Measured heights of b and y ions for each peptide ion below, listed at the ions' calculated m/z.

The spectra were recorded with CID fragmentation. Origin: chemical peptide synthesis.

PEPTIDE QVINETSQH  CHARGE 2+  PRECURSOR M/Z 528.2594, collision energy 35
156.077 , 50 [y1]; 228.134 , 340 [b2]; 284.135 , 50 [y2]; 341.218 , 140 [b3]; 358.154 , 70 [y6^2]; 371.167 , 569 [y3]; 414.696 , 679 [y7^2]; 455.261 , 70 [b4];
464.230 , 40 [y8^2]; 472.215 , 839 [y4]; 584.304 , 50 [b5]; 601.258 , 340 [y5]; 685.352 , 30 [b6]; 715.301 , 999 [y6]; 828.385 , 649 [y7]; 900.442 , 50 [b8];
927.453 , 20 [y8]

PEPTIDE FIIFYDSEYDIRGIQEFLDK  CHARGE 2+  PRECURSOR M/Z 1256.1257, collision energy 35
374.244 , 30 [b3]; 375.224 , 30 [y3]; 521.312 , 40 [b4]; 522.292 , 130 [y4]; 609.846 , 50 [y10^2]; 651.335 , 60 [y5]; 684.376 , 40 [b5]; 748.891 , 10 [y12^2];
779.393 , 70 [y6]; 781.880 , 30 [b12^2]; 799.403 , 70 [b6]; 813.412 , 20 [y13^2]; 856.928 , 280 [y14^2]; 866.933 , 20 [b14^2]; 886.435 , 30 [b7]; 892.477 , 20 [y7];
914.442 , 40 [y15^2]; 930.962 , 20 [b15^2]; 949.499 , 160 [y8]; 995.973 , 100 [y16^2]; 1015.477 , 80 [b8]; 1069.507 , 370 [y17^2]; 1105.600 , 230 [y9]; 1126.050 , 380 [y18^2];
1178.540 , 50 [b9]; 1182.592 , 40 [y19^2]; 1218.684 , 999 [y10]; 1293.567 , 110 [b10]; 1333.711 , 180 [y11]; 1406.651 , 20 [b11]; 1496.774 , 210 [y12]; 1562.753 , 180 [b12];
1619.774 , 30 [b13]; 1625.817 , 60 [y13]; 1712.849 , 360 [y14]; 1732.858 , 210 [b14]; 1827.876 , 140 [y15]; 1860.917 , 100 [b15]; 1989.959 , 120 [b16]; 1990.939 , 240 [y16]

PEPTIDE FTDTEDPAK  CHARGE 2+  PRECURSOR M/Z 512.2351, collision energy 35
218.150 , 20 [y2]; 249.123 , 250 [b2]; 315.203 , 220 [y3]; 364.150 , 50 [b3]; 388.177 , 20 [y7^2]; 430.230 , 140 [y4]; 438.701 , 40 [y8^2]; 465.198 , 70 [b4];
559.272 , 100 [y5]; 594.241 , 60 [b5]; 660.320 , 220 [y6]; 709.268 , 170 [b6]; 775.347 , 999 [y7]; 806.320 , 10 [b7]; 876.395 , 170 [y8]; 877.357 , 100 [b8]

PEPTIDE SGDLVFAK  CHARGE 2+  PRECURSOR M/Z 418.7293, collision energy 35
145.061 , 280 [b2]; 147.113 , 100 [y1]; 218.150 , 150 [y2]; 260.088 , 649 [b3]; 346.703 , 80 [y6^2]; 365.218 , 719 [y3]; 373.172 , 400 [b4]; 464.287 , 999 [y4];
472.240 , 390 [b5]; 577.371 , 669 [y5]; 619.309 , 120 [b6]; 690.346 , 130 [b7]; 692.398 , 919 [y6]; 749.419 , 140 [y7]

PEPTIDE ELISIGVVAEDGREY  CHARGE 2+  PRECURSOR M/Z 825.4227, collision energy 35
243.134 , 30 [b2]; 311.124 , 50 [y2]; 356.218 , 50 [b3]; 443.250 , 50 [b4]; 467.225 , 60 [y3]; 524.246 , 160 [y4]; 556.334 , 60 [b5]; 604.301 , 20 [y11^2];
613.356 , 60 [b6]; 639.273 , 290 [y5]; 647.817 , 50 [y12^2]; 670.364 , 110 [b13^2]; 704.359 , 110 [y13^2]; 712.424 , 130 [b7]; 734.886 , 390 [b14^2]; 760.901 , 10 [y14^2];
768.316 , 450 [y6]; 811.492 , 120 [b8]; 839.353 , 779 [y7]; 882.529 , 100 [b9]; 938.421 , 739 [y8]; 1011.572 , 90 [b10]; 1037.490 , 150 [y9]; 1094.511 , 999 [y10];
1126.599 , 80 [b11]; 1183.620 , 30 [b12]; 1207.595 , 120 [y11]; 1294.627 , 290 [y12]; 1339.722 , 220 [b13]; 1407.711 , 30 [y13]; 1468.764 , 30 [b14]

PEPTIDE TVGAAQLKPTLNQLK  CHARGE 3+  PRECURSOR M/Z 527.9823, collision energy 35
201.123 , 60 [b2]; 258.145 , 20 [b3]; 385.232 , 10 [b8^2]; 407.245 , 40 [y7^2]; 627.382 , 20 [y11^2]; 641.362 , 20 [b7]; 662.901 , 20 [y12^2]; 691.412 , 999 [y13^2];
740.946 , 60 [y14^2]; 813.483 , 30 [y7]

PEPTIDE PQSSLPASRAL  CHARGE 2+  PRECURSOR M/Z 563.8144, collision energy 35
226.119 , 220 [b2]; 307.685 , 20 [y6^2]; 313.151 , 120 [b3]; 359.240 , 20 [y3]; 364.227 , 10 [y7^2]; 400.183 , 60 [b4]; 446.272 , 40 [y4]; 451.259 , 10 [y9^2];
462.749 , 50 [b9^2]; 498.267 , 130 [b10^2]; 513.267 , 150 [b5]; 515.288 , 70 [y10^2]; 517.309 , 40 [y5]; 614.362 , 999 [y6]; 681.357 , 10 [b7]; 727.446 , 170 [y7];
814.478 , 100 [y8]; 901.510 , 470 [y9]; 1029.569 , 20 [y10]

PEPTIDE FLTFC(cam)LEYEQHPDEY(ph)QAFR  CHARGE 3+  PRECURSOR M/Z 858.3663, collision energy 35
261.160 , 30 [b2]; 362.207 , 40 [b3]; 382.660 , 10 [y5^2]; 504.695 , 10 [y7^2]; 509.276 , 10 [b4]; 553.221 , 60 [y8^2]; 621.751 , 60 [y9^2]; 669.307 , 30 [b5];
685.780 , 30 [y10^2]; 734.832 , 20 [b11^2]; 750.301 , 130 [y11^2]; 764.313 , 70 [y5]; 782.391 , 60 [b6]; 783.358 , 50 [b12^2]; 831.833 , 370 [y12^2]; 840.872 , 380 [b13^2];
893.355 , 60 [y6]; 896.354 , 220 [y13^2]; 911.433 , 30 [b7]; 952.896 , 320 [y14^2]; 1008.382 , 20 [y7]; 1026.908 , 20 [b15^2]; 1032.911 , 500 [y15^2]; 1074.496 , 20 [b8];
1105.435 , 80 [y8]; 1106.446 , 519 [y16^2]; 1126.456 , 20 [b17^2]; 1156.970 , 999 [y17^2]; 1203.539 , 10 [b9]; 1213.512 , 40 [y18^2]; 1242.494 , 20 [y9]; 1370.552 , 20 [y10];
1499.595 , 20 [y11]

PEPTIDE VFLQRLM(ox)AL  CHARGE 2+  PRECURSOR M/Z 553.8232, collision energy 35
203.139 , 170 [y2]; 247.144 , 470 [b2]; 310.183 , 30 [y5^2]; 350.174 , 230 [y3]; 360.228 , 130 [b3]; 379.240 , 30 [b6^2]; 430.755 , 500 [y7^2]; 452.757 , 559 [b7^2];
463.258 , 330 [y4]; 488.287 , 999 [b4]; 504.289 , 180 [y8^2]; 619.360 , 290 [y5]; 644.388 , 250 [b5]; 747.418 , 480 [y6]; 757.472 , 320 [b6]; 860.502 , 909 [y7];
904.507 , 549 [b7]; 975.544 , 50 [b8]; 1007.571 , 30 [y8]

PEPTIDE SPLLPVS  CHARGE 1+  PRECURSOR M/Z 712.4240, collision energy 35
298.176 , 390 [b3]; 302.171 , 579 [y3]; 411.260 , 999 [b4]; 415.255 , 120 [y4]; 508.313 , 50 [b5]; 528.339 , 20 [y5]; 607.381 , 450 [b6]; 625.392 , 20 [y6]

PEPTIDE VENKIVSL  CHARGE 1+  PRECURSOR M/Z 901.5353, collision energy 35
318.202 , 10 [y3]; 343.161 , 20 [b3]; 471.256 , 200 [b4]; 559.381 , 20 [y5]; 584.340 , 480 [b5]; 673.424 , 140 [y6]; 683.409 , 999 [b6]; 770.441 , 380 [b7];
802.467 , 20 [y7]

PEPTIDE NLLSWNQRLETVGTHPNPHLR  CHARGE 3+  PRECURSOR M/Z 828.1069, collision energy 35
288.203 , 20 [y2]; 341.218 , 80 [b3]; 367.209 , 20 [y6^2]; 425.262 , 40 [y3]; 428.250 , 190 [b4]; 435.738 , 50 [y7^2]; 486.262 , 40 [y8^2]; 506.770 , 50 [b8^2];
514.773 , 100 [y9^2]; 522.315 , 110 [y4]; 563.312 , 50 [b9^2]; 564.307 , 60 [y10^2]; 614.330 , 120 [b5]; 627.833 , 50 [b10^2]; 636.358 , 110 [y5]; 678.357 , 110 [b11^2];
679.352 , 120 [y12^2]; 727.891 , 100 [b12^2]; 728.373 , 160 [b6]; 733.410 , 999 [y6]; 735.894 , 190 [y13^2]; 756.402 , 110 [b13^2]; 806.926 , 420 [b14^2]; 813.945 , 170 [y14^2];
856.431 , 50 [b7]; 870.469 , 140 [y7]; 875.455 , 230 [b15^2]; 877.974 , 50 [y15^2]; 923.982 , 30 [b16^2]; 934.996 , 120 [y16^2]; 971.517 , 80 [y8]; 981.003 , 100 [b17^2];
1012.532 , 60 [b8]; 1028.035 , 110 [y17^2]; 1028.538 , 360 [y9]; 1029.529 , 110 [b18^2]; 1071.551 , 639 [y18^2]; 1098.059 , 100 [b19^2]; 1125.616 , 40 [b9]; 1127.607 , 310 [y10];
1154.601 , 120 [b20^2]; 1184.635 , 30 [y20^2]; 1228.655 , 40 [y11]; 1254.659 , 120 [b10]; 1355.707 , 50 [b11]; 1357.697 , 30 [y12]; 1454.775 , 80 [b12]; 1511.797 , 30 [b13];
1612.844 , 130 [b14]; 1749.903 , 10 [b15]

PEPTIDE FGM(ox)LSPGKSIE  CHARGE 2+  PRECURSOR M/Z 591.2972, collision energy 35
205.097 , 10 [b2]; 261.145 , 51 [y2]; 348.177 , 41 [y3]; 352.133 , 184 [b3]; 359.193 , 20 [y7^2]; 417.713 , 20 [b8^2]; 461.229 , 82 [b9^2]; 465.217 , 163 [b4];
476.271 , 31 [y4]; 489.252 , 143 [y9^2]; 517.771 , 357 [b10^2]; 533.293 , 122 [y5]; 552.249 , 387 [b5]; 630.346 , 999 [y6]; 649.301 , 20 [b6]; 706.323 , 31 [b7];
717.378 , 500 [y7]; 830.462 , 194 [y8]; 834.418 , 112 [b8]; 921.450 , 122 [b9]; 977.497 , 20 [y9]; 1034.519 , 336 [y10]